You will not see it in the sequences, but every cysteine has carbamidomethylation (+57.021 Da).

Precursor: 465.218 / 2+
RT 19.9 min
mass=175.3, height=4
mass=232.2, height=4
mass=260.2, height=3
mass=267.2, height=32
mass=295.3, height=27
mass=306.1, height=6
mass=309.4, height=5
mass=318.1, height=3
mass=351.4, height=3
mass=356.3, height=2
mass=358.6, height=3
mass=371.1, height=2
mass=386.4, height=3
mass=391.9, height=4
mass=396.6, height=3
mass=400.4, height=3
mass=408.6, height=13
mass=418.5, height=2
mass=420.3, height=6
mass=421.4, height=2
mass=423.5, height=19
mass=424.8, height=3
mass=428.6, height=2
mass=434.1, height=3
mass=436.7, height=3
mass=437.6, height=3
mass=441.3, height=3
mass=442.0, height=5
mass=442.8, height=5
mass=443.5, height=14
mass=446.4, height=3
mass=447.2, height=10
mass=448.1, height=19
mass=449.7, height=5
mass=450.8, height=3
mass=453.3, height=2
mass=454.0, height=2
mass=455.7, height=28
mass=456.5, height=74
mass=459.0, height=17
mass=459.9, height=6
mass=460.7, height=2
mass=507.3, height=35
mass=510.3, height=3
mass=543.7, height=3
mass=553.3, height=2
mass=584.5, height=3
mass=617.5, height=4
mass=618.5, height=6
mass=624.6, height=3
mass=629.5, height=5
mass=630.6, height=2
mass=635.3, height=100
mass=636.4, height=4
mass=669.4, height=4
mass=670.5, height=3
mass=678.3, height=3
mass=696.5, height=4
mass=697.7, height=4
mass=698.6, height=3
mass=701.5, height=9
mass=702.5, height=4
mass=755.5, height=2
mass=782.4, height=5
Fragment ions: 175.3 is y1; 420.3 is y3; 507.3 is y4; 635.3 is y5; 782.4 is y6; 295.3 is b2; 510.3 is b4; 755.5 is b6; 267.2 is a2; 456.5 is precursor-H2O++; 421.4 is y3 isotope; 636.4 is y5 isotope
Possible sequences:
  FFQSNMR (confidence 99%)
PTMs: none
Formula: C41H60N12O11S
Calculated monoisotopic mass: 928.4225 Da
Matched intensity: 52%
Cleavages seen: 5 of 6
Measured neutral mass: 928.421 Da
Stretches of unproven order: N5-M6

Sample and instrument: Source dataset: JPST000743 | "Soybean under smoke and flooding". Recorded for this sample: organism: Glycine max. Protease: trypsin. Source instrument: LTQ Orbitrap. Expect fragment mass errors of up to 0.5 m/z.